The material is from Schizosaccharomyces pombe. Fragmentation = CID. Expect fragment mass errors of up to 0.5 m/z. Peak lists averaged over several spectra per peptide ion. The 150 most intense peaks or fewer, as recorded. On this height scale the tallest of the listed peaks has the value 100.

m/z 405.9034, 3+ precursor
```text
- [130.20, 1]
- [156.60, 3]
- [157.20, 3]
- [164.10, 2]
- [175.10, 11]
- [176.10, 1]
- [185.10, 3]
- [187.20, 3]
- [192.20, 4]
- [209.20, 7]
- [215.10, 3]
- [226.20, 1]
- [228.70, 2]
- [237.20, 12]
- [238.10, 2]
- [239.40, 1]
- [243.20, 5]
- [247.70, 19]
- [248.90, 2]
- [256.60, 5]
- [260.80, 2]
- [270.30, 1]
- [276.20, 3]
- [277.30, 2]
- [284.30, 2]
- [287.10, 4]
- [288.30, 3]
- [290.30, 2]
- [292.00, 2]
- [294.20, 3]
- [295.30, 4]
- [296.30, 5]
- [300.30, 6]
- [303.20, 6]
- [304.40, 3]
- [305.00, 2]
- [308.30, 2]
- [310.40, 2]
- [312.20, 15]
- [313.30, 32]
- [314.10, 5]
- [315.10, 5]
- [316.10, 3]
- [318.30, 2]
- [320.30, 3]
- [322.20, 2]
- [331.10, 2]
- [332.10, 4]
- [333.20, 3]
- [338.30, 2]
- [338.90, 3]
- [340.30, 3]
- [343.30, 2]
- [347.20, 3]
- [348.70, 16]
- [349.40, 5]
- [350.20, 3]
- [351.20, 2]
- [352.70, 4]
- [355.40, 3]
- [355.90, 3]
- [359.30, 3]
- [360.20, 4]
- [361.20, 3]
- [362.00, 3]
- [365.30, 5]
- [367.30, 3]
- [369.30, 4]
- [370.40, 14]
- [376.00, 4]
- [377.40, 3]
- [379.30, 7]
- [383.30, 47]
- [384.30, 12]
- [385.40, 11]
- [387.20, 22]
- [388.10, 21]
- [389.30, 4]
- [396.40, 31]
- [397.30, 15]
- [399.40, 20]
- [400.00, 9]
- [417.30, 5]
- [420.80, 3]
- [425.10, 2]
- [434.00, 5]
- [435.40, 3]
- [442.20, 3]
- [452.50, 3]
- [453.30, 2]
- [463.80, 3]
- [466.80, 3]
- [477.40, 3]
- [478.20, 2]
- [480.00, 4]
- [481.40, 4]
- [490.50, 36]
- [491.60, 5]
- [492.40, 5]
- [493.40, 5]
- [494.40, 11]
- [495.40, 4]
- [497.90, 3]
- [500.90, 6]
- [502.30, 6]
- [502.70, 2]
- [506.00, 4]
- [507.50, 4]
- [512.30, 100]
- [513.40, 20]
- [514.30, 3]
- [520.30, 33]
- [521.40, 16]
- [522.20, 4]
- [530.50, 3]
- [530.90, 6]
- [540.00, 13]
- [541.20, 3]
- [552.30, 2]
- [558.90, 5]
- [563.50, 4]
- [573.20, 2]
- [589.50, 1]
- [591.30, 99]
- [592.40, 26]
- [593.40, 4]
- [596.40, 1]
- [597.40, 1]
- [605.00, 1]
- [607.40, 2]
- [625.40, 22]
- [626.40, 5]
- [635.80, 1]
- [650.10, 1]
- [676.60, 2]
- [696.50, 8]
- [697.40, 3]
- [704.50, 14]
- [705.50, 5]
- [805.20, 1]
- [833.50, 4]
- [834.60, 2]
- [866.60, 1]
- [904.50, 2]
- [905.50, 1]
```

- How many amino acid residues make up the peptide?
  Length: 11 residues.

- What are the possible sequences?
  {"HVLGIAIEAHR": "99%"}

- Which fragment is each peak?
  175.10 = y1, 237.20 = b2, 312.20 = y2, 313.30 = y5++, 348.70 = y6++, 383.30 = y3, 384.30 = y3 M+1, 396.40 = y7-H2O++, 400.00 = precursor-H2O+++, 490.50 = y9++, 512.30 = y4, 513.40 = y4 M+1, 520.30 = b5, 540.00 = y10++, 591.30 = b6, 592.40 = b6 M+1, 625.40 = y5, 626.40 = y5 M+1, 696.50 = y6, 697.40 = y6 M+1, 704.50 = b7, 705.50 = b7 M+1, 833.50 = b8, 834.60 = b8 M+1, 904.50 = b9, 905.50 = b9 M+1

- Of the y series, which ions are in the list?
  y1, y2, y3, y4, y5, y6, y9 and y10.